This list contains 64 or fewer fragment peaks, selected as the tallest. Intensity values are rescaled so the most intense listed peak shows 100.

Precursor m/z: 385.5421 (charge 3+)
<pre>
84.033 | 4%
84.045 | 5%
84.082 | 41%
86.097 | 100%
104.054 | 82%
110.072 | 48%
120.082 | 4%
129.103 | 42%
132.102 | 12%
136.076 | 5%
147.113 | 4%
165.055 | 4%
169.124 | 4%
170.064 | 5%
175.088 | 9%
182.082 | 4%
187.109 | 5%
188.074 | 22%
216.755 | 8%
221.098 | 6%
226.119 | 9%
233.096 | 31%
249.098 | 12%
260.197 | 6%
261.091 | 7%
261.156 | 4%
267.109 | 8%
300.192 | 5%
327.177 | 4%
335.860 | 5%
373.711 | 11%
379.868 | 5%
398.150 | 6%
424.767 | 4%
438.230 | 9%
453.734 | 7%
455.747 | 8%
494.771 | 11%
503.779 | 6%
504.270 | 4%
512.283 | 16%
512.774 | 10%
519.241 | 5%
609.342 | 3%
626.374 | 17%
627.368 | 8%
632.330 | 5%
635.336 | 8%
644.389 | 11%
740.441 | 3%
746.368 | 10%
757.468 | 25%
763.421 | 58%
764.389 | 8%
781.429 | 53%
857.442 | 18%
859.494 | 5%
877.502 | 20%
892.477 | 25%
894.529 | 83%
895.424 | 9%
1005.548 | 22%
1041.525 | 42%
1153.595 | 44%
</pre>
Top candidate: MEHNRINKI - 99%
Theoretical neutral mass: 1153.6026 Da
Explained intensity: 47%
Cleavages seen: 4 of 8
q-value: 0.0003
From protein: Leucine-rich repeat protein SHOC-2 (SHOC2, Q9UQ13)
Location: 362-370
Organism: Homo sapiens
Precursor neutral mass: 1153.604 Da
Fragment assignments:
<pre>
84.033 | 4% "none"
84.045 | 5% "Imm-E-H2O"
84.082 | 41% "Imm-K-NH3"
86.097 | 100% "Imm-L/I"
104.054 | 82% "Imm-M"
110.072 | 48% "Imm-H"
120.082 | 4% "none"
129.103 | 42% "none"
132.102 | 12% "y1"
136.076 | 5% "none"
147.113 | 4% "none"
165.055 | 4% "none"
169.124 | 4% "none"
170.064 | 5% "none"
175.088 | 9% "none"
182.082 | 4% "none"
187.109 | 5% "none"
188.074 | 22% "none"
216.755 | 8% "none"
221.098 | 6% "none"
226.119 | 9% "none"
233.096 | 31% "a2"
249.098 | 12% "int EH-H2O"
260.197 | 6% "y2"
261.091 | 7% "b2"
261.156 | 4% "none"
267.109 | 8% "int EH"
300.192 | 5% "none"
327.177 | 4% "none"
335.860 | 5% "none"
373.711 | 11% "none"
379.868 | 5% "p-NH3^3"
398.150 | 6% "b3"
424.767 | 4% "none"
438.230 | 9% "none"
453.734 | 7% "none"
455.747 | 8% "none"
494.771 | 11% "none"
503.779 | 6% "y8-NH3^2"
504.270 | 4% "none"
512.283 | 16% "none"
512.774 | 10% "none"
519.241 | 5% "none"
609.342 | 3% "none"
626.374 | 17% "none"
627.368 | 8% "none"
632.330 | 5% "none"
635.336 | 8% "none"
644.389 | 11% "none"
740.441 | 3% "y6-NH3"
746.368 | 10% "none"
757.468 | 25% "y6"
763.421 | 58% "none"
764.389 | 8% "none"
781.429 | 53% "none"
857.442 | 18% "none"
859.494 | 5% "none"
877.502 | 20% "y7-NH3"
892.477 | 25% "none"
894.529 | 83% "y7"
895.424 | 9% "b7"
1005.548 | 22% "none"
1041.525 | 42% "none"
1153.595 | 44% "none"
</pre>

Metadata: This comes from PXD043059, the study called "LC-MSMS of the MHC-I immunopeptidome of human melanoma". The sample was obtained from Homo sapiens. Sample details: extract: MHC class I immunoprecipitated peptides. Proteolytic digestion was not part of the sample preparation. The spectra were recorded on orbitrap.